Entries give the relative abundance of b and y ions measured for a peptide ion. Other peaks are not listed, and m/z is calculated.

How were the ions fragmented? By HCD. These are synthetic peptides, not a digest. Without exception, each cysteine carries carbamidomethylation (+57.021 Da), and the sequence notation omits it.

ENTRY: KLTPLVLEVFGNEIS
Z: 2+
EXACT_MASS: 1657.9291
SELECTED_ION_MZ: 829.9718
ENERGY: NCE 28
106.050:16 = y(1);
219.134:168 = y(2);
242.186:49 = b(2);
343.234:258 = b(3);
348.177:23 = y(3);
447.787:27 = b(8)^2+;
462.219:10 = y(4);
497.321:45 = b(9)^2+;
519.241:30 = y(5);
553.371:95 = b(5);
570.855:34 = b(10)^2+;
599.366:34 = b(11)^2+;
652.439:373 = b(6);
656.387:129 = b(12)^2+;
666.309:114 = y(6);
720.909:999 = b(13)^2+;
765.378:45 = y(7);
765.523:208 = b(7);
777.451:63 = b(14)^2+;
894.566:154 = b(8);
993.634:405 = b(9);
1007.504:45 = y(9);
1140.703:196 = b(10);
1197.724:90 = b(11);
1311.767:61 = b(12);
1316.710:29 = y(12);
1417.757:7 = y(13);
1440.810:197 = b(13)
$$$$

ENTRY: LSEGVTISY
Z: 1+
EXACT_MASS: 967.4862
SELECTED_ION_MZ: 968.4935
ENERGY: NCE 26
182.081:12 = y(1);
201.123:140 = b(2);
269.113:457 = y(2);
330.166:67 = b(3);
382.197:72 = y(3);
387.187:440 = b(4);
483.245:321 = y(4);
486.256:644 = b(5);
582.313:42 = y(5);
587.304:999 = b(6);
639.335:61 = y(6);
700.388:640 = b(7);
768.377:84 = y(7);
787.420:249 = b(8);
855.409:22 = y(8)
$$$$

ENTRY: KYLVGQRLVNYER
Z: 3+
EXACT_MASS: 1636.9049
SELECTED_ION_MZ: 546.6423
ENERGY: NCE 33
175.119:133 = y(1);
292.166:39 = b(2);
304.162:10 = y(2);
405.250:22 = b(3);
423.253:5 = b(7)^2+;
467.225:13 = y(3);
475.264:10 = y(7)^2+;
479.795:3 = b(8)^2+;
504.318:12 = b(4);
539.294:15 = y(8)^2+;
567.804:236 = y(9)^2+;
581.268:34 = y(4);
586.351:5 = b(10)^2+;
617.339:374 = y(10)^2+;
667.883:3 = b(11)^2+;
673.881:915 = y(11)^2+;
680.336:27 = y(5);
732.404:3 = b(12)^2+;
755.412:999 = y(12)^2+;
793.420:25 = y(6)
$$$$

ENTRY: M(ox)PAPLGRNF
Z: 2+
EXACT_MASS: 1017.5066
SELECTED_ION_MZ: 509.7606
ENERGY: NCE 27
166.086:20 = y(1);
245.095:398 = b(2);
280.129:4 = y(2);
303.672:2 = y(5)^2+;
316.133:351 = b(3);
352.198:166 = y(6)^2+;
370.200:4 = b(7)^2+;
387.716:83 = y(7)^2+;
413.185:6 = b(4);
427.221:19 = b(8)^2+;
436.243:77 = y(8)^2+;
493.252:73 = y(4);
526.269:10 = b(5);
606.336:48 = y(5);
703.389:999 = y(6);
739.392:4 = b(7);
774.426:189 = y(7);
853.435:5 = b(8);
871.478:111 = y(8)
$$$$

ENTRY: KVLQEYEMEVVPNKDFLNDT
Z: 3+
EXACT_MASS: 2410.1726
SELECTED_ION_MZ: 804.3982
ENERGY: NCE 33
120.066:332 = y(1);
228.171:53 = b(2);
235.092:304 = y(2);
341.255:89 = b(3);
349.135:104 = y(3);
445.735:57 = b(7)^2+;
469.313:97 = b(4);
511.255:495 = b(8)^2+;
532.256:324 = y(9)^2+;
575.776:150 = b(9)^2+;
598.356:140 = b(5);
631.325:45 = y(11)^2+;
761.419:195 = b(6);
852.410:97 = y(7);
890.462:603 = b(7);
901.953:90 = b(15)^2+;
966.453:93 = y(8);
975.487:65 = b(16)^2+;
1021.502:423 = b(8);
1063.505:889 = y(9);
1146.564:53 = b(19)^2+;
1150.545:999 = b(9);
1162.574:66 = y(10);
1249.613:489 = b(10);
1348.682:169 = b(11)
$$$$

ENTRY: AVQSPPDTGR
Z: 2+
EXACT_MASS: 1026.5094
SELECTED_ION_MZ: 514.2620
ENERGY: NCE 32
171.113:264 = b(2);
175.119:46 = y(1);
232.140:36 = y(2);
273.138:26 = y(5)^2+;
299.171:194 = b(3);
321.664:762 = y(6)^2+;
333.188:252 = y(3);
365.180:15 = y(7)^2+;
386.203:65 = b(4);
429.209:26 = y(8)^2+;
448.215:77 = y(4);
545.268:281 = y(5);
642.321:999 = y(6);
729.353:891 = y(7);
857.411:290 = y(8)
$$$$

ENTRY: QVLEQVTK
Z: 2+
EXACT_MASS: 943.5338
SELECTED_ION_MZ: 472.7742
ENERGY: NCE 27
147.113:140 = y(1);
228.134:155 = b(2);
248.160:254 = y(2);
341.218:24 = b(3);
347.229:153 = y(3);
359.211:390 = y(6)^2+;
408.745:9 = y(7)^2+;
470.261:50 = b(4);
475.287:374 = y(4);
604.330:664 = y(5);
717.414:999 = y(6);
798.436:23 = b(7);
816.483:80 = y(7)
$$$$

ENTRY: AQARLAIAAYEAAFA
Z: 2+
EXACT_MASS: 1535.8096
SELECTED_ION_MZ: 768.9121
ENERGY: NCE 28
136.074:140 = imm. Y;
200.103:27 = b(2);
237.123:356 = y(2);
308.160:46 = y(3);
379.198:23 = y(4);
398.245:34 = b(8)^2+;
427.241:11 = b(4);
433.764:201 = b(9)^2+;
508.240:22 = y(5);
515.296:304 = b(10)^2+;
579.817:999 = b(11)^2+;
611.362:53 = b(6);
615.336:756 = b(12)^2+;
650.854:165 = b(13)^2+;
671.304:18 = y(6);
724.446:160 = b(7);
795.484:128 = b(8);
866.521:377 = b(9);
1029.584:139 = b(10);
1158.627:136 = b(11);
1229.664:153 = b(12);
1300.701:369 = b(13)
$$$$

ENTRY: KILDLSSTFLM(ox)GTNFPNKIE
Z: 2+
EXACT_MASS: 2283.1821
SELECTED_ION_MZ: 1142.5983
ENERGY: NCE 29
242.186:75 = b(2);
261.145:52 = y(2);
355.270:197 = b(3);
389.239:204 = y(3);
470.297:380 = b(4);
583.381:251 = b(5);
600.335:999 = y(5);
670.413:160 = b(6);
712.379:64 = b(13)^2+;
747.404:217 = y(6);
757.445:120 = b(7);
858.493:168 = b(8);
861.446:109 = y(7);
1005.562:175 = b(9);
1012.530:64 = b(18)^2+;
1019.516:272 = y(9);
1069.072:382 = b(19)^2+;
1118.646:237 = b(10);
1166.551:155 = y(10);
1265.681:75 = b(11);
1279.635:115 = y(11)
$$$$

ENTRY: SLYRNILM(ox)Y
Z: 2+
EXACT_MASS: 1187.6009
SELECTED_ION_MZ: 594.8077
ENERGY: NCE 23
182.081:562 = y(1);
201.123:141 = b(2);
329.117:680 = y(2);
364.187:34 = b(3);
374.211:39 = b(6)^2+;
430.753:173 = b(7)^2+;
442.201:192 = y(3);
494.750:57 = y(7)^2+;
504.271:760 = b(8)^2+;
520.288:47 = b(4);
551.292:31 = y(8)^2+;
747.415:335 = b(6);
825.429:37 = y(6);
860.499:999 = b(7);
988.492:300 = y(7);
1007.534:409 = b(8)
$$$$

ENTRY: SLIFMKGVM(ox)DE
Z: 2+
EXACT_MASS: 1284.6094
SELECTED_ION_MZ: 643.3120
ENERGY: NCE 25
148.060:46 = y(1);
201.123:733 = b(2);
263.087:199 = y(2);
314.207:353 = b(3);
410.123:152 = y(3);
438.754:2 = b(8)^2+;
461.276:86 = b(4);
486.712:27 = y(8)^2+;
509.191:8 = y(4);
512.272:9 = b(9)^2+;
543.254:215 = y(9)^2+;
566.213:62 = y(5);
569.785:13 = b(10)^2+;
592.316:43 = b(5);
599.796:4 = y(10)^2+;
694.308:207 = y(6);
720.411:11 = b(6);
777.433:17 = b(7);
825.348:490 = y(7);
876.501:92 = b(8);
972.417:999 = y(8);
1023.537:108 = b(9);
1085.501:432 = y(9);
1138.563:29 = b(10);
1198.585:2 = y(10)
$$$$

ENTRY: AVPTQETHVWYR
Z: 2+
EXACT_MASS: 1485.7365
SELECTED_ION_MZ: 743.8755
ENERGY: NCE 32
171.113:104 = b(2);
175.119:53 = y(1);
338.182:53 = y(2);
495.743:19 = y(7)^2+;
524.262:132 = y(3);
559.773:70 = y(8)^2+;
610.296:150 = y(9)^2+;
623.330:82 = y(4);
658.823:999 = y(10)^2+;
708.357:28 = y(11)^2+;
760.389:112 = y(5);
861.437:143 = y(6);
864.421:11 = b(8);
990.479:140 = y(7);
1118.538:144 = y(8);
1219.585:129 = y(9);
1316.638:223 = y(10)
$$$$

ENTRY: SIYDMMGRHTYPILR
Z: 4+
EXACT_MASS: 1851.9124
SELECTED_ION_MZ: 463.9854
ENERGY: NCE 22
175.119:6 = y(1);
201.123:109 = b(2);
249.674:52 = y(4)^2+;
288.203:11 = y(2);
331.205:4 = y(5)^2+;
364.187:2 = b(3);
381.729:3 = y(6)^2+;
398.179:3 = b(10)^3+;
401.287:10 = y(3);
415.229:2 = y(10)^3+;
450.259:5 = y(7)^2+;
452.534:6 = b(11)^3+;
458.909:48 = y(11)^3+;
479.214:2 = b(4);
497.252:34 = y(12)^3+;
498.340:119 = y(4);
528.309:2 = y(8)^2+;
551.606:999 = y(13)^3+;
556.820:27 = y(9)^2+;
589.301:24 = y(14)^3+;
596.766:15 = b(10)^2+;
622.340:34 = y(10)^2+;
661.403:12 = y(5);
678.297:8 = b(11)^2+;
687.860:54 = y(11)^2+;
745.374:45 = y(12)^2+;
762.451:4 = y(6);
826.905:2 = y(13)^2+
$$$$